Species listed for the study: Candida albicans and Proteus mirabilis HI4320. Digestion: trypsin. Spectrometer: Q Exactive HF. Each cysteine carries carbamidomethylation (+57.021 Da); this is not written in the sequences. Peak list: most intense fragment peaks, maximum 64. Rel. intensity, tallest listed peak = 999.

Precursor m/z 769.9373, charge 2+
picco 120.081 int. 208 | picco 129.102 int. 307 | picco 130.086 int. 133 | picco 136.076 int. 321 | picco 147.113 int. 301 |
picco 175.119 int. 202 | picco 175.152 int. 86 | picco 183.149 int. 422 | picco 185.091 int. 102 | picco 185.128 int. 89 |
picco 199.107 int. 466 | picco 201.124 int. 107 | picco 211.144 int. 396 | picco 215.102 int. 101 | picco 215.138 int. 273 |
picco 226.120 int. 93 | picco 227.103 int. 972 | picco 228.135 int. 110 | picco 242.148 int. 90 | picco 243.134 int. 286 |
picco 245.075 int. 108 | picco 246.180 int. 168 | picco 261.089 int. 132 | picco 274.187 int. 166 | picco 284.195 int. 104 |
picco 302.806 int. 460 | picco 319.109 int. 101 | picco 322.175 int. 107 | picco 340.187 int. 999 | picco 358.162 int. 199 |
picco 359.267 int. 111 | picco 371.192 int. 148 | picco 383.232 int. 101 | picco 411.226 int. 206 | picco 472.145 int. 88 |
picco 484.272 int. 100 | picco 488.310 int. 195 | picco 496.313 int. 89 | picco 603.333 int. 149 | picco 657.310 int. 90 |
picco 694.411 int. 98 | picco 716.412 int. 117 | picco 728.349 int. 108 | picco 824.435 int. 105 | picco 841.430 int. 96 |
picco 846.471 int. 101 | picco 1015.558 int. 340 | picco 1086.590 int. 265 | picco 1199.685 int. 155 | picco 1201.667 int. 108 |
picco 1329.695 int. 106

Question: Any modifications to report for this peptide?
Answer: None.

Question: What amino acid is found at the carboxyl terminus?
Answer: Residue: lysine (K).

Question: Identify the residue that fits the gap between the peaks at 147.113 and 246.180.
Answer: Spacing 99.067 -> valine (V), residue mass 99.068.

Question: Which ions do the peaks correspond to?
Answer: 129.102: y(1)-H2O+, 130.086: y(1)-NH3+, 147.113: y(1)+, 183.149: a(2)+, 211.144: b(2)+, 242.148: internal LAG, 246.180: y(2)+, 322.175: b(3)-H2O+, 340.187: b(3)+, 358.162: internal EID, 359.267: y(3)+, 371.192: internal ELAG, 411.226: internal PELA, 488.310: y(4)+, 603.333: y(5)+, 694.411: b(7)+, 716.412: y(6)+, 1015.558: y(9)+, 1086.590: y(10)+, 1199.685: y(11)+

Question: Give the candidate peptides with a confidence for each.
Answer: LPELAGLEIDELVK
Probability correct: 99%